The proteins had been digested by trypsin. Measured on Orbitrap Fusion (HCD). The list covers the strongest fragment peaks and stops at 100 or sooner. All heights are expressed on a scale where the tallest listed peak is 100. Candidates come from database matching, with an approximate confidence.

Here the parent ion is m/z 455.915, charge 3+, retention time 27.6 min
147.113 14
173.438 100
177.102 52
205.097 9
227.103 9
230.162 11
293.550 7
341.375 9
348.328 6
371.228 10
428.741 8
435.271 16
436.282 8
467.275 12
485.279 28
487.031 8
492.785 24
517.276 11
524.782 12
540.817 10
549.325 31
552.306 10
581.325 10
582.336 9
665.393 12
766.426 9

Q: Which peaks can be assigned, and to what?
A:
147.113	y1
230.162	y3++
524.782	y8++
581.325	y9++
205.097	b2
492.785	y8-CH4SO++
549.325	y9-CH4SO++
177.102	a2

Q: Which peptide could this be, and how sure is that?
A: GFIDM[+15.9949]IVDRRK
Probability: 99%

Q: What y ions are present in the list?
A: y1, y3, y8 and y9.

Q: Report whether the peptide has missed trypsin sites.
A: Missed after R9 and R10; count 2.